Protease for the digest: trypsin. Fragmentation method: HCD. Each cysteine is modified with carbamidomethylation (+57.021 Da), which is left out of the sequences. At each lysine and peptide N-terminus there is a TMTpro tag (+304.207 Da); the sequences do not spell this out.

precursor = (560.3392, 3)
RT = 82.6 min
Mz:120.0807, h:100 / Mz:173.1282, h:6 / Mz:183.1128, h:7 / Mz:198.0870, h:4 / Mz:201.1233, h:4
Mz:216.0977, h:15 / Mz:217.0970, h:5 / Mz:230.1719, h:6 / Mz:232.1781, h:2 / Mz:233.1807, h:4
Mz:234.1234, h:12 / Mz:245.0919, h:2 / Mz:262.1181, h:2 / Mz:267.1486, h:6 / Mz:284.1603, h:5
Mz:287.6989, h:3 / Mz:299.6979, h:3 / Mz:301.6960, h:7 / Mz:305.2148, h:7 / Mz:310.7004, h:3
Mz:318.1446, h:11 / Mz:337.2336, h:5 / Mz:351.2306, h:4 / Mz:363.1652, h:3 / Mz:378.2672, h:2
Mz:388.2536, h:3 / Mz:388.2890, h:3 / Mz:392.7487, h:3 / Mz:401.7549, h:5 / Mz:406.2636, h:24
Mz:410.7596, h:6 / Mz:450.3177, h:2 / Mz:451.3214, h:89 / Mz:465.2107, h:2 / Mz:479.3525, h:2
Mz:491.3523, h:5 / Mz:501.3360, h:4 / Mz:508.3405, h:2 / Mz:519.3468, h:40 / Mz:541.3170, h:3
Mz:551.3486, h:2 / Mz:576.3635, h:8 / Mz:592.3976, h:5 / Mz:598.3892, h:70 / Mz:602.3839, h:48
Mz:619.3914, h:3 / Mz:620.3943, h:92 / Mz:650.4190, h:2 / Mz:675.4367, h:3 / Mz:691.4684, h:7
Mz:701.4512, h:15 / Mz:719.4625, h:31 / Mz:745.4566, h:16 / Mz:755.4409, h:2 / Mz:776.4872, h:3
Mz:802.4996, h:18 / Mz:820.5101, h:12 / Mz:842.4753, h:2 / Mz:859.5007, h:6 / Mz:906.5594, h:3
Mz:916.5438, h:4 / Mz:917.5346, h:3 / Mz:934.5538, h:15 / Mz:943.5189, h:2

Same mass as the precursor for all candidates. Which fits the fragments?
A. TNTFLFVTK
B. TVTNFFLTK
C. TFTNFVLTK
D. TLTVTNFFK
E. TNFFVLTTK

Best fit: D

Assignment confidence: 99%
Assigned peaks: 120.0807 [immonium F], 173.1282 [internal-TV-CO], 183.1128 [internal-TV-H2O], 198.0870 [internal-TN-H2O], 201.1233 [internal-TV], 216.0977 [internal-TN], 234.1234 [internal-NF-CO], 262.1181 [internal-NF], 299.6979 [y2(2+)], 305.2148 [intact tag], 363.1652 [internal-TNF], 378.2672 [a1], 406.2636 [b1], 451.3214 [y1], 491.3523 [a2], 501.3360 [b2-H2O], 519.3468 [b2], 592.3976 [a3], 598.3892 [y2], 602.3839 [b3-H2O], 620.3943 [b3], 691.4684 [a4], 701.4512 [b4-H2O], 719.4625 [b4], 745.4566 [y3], 802.4996 [b5-H2O], 820.5101 [b5], 842.4753 [y4-NH3], 859.5007 [y4], 906.5594 [a6], 916.5438 [b6-H2O], 917.5346 [b6-NH3], 934.5538 [b6], 943.5189 [y5-NH3]